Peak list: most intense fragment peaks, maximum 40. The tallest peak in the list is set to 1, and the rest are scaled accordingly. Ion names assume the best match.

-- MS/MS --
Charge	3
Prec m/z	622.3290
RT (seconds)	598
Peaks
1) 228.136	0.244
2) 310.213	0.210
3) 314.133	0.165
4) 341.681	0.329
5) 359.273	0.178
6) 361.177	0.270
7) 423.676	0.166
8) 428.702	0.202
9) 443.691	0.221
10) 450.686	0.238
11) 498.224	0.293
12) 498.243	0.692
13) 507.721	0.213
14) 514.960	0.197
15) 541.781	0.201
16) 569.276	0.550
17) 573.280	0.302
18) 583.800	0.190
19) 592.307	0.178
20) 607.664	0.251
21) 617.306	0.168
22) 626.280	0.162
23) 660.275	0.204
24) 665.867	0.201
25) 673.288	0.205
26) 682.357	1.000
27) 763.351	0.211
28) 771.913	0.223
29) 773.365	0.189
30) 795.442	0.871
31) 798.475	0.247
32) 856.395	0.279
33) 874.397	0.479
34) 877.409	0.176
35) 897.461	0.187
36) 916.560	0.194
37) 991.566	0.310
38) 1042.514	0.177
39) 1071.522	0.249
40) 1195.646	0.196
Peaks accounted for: 361.177 = y3+, 498.243 = y4+, 569.276 = y5+, 682.357 = y6+, 341.681 = y6++, 795.442 = y7+, 991.566 = y9+, 665.867 = y12++, 773.365 = b7+, 874.397 = b8+, 592.307 = b11++, 771.913 = y14-NH3++, 856.395 = b8-H2O+, 428.702 = b8-H2O++, 583.800 = b11-NH3++, 310.213 = int(PVL)
First choice: TGFQTHTTPVLLAHGER - 99%
Mods: none; Molecular formula: C82H129N25O25; Monoisotopic mass: 1863.9591 Da; Share of listed intensity explained: 55%; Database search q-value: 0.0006; Organism: Mus musculus; Precursor neutral mass: 1863.965 Da; Residues whose order the peaks leave open: T1-T5, H6-T7, P9-V10, G15-R17

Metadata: Sampled organism(s): Mus musculus. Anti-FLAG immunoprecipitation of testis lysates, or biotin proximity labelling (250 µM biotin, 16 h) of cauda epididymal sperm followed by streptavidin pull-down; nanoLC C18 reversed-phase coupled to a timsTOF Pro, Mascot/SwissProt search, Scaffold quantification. Experimental condition: method: nanoLC-MS/MS, timsTOF Pro. Protease used: trypsin.